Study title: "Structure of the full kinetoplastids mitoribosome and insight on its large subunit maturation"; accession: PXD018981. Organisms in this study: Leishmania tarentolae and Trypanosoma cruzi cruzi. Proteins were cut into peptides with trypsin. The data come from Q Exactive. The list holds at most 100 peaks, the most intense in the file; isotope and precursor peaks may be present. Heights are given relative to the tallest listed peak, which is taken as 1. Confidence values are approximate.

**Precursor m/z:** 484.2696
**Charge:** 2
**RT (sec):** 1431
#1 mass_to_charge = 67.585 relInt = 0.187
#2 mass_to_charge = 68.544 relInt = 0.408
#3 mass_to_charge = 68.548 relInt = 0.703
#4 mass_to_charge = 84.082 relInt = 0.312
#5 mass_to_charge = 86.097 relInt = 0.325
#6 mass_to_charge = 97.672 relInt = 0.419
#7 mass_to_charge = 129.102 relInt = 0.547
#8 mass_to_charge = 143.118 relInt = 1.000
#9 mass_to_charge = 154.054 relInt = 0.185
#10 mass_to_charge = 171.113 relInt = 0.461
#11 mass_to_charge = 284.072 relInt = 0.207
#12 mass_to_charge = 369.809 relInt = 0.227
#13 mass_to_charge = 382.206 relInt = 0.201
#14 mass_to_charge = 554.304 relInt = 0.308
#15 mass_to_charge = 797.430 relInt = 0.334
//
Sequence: GLDKEHLR - 90%
Chemical formula: C41H70N14O13 | Calculated mass: 966.5247 Da | Intensity explained: 47% | Backbone bonds with an ion: 2 of 7 | Species: Leishmania tarentolae | Precursor neutral mass: 966.525 Da
Matched peaks:
  554.304 y4
  797.430 y6
  171.113 b2
  143.118 a2
  84.082 immonium K-NH3
  86.097 immonium L/I